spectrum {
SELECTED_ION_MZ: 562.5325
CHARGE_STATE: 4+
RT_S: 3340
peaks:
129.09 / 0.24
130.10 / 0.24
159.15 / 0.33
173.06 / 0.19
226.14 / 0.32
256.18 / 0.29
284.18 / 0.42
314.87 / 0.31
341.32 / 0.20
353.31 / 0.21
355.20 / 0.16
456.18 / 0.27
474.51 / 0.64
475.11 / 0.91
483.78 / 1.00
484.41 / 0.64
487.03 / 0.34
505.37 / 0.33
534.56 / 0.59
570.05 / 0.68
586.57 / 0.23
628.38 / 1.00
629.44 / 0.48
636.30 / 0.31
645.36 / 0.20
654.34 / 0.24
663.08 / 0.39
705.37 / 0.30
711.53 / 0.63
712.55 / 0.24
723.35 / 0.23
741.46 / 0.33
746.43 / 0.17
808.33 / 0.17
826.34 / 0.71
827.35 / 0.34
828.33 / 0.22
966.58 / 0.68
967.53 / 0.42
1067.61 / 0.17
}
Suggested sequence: KGSMTMSCPWATPQLPDKLR [secure]
Modified residues: none
Chemical formula: C97H159N27O28S3
Monoisotopic mass: 2246.1010 Da
Precursor error: -0.0 ppm
Bonds covered: 10 of 19
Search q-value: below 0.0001
Source protein: Monofunctional C1-tetrahydrofolate synthase, mitochondrial (Mthfd1l, Q3V3R1)
Location: 242-261
Residues whose order the peaks leave open: K1-T5, P13-Q14, P16-R20
Annotation:
* 159.15 = imm W
* 256.18 = b3-NH3
* 314.87 = y5++
* 353.31 = b7-H2O++
* 483.78 = y8++
* 505.37 = b5
* 534.56 = y9++
* 570.05 = y10++
* 628.38 = y5
* 629.44 = y5 isotope
* 636.30 = b6
* 663.08 = y11++
* 705.37 = b7-H2O
* 711.53 = y12++
* 723.35 = b7
* 741.46 = y6
* 808.33 = b8-H2O
* 826.34 = b8
* 827.35 = b8 isotope
* 966.58 = y8
* 967.53 = y8 isotope
* 1067.61 = y9

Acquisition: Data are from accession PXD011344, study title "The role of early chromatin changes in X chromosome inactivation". The biological source of the sample is Mus musculus. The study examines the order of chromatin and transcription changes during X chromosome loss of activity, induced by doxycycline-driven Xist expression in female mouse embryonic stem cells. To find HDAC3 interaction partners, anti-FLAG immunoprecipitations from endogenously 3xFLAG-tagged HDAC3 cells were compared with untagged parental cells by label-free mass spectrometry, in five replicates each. Recorded for this sample: strain: TX1072 female embryonic stem cell line or derived clone; material: embryonic stem cell nuclear extract; extract: anti-FLAG immunoprecipitation, on-bead digest. Peptides were produced with trypsin as the protease. Instrument: Orbitrap Fusion, HCD. MS2 resolution: low (0.5 m/z tolerance).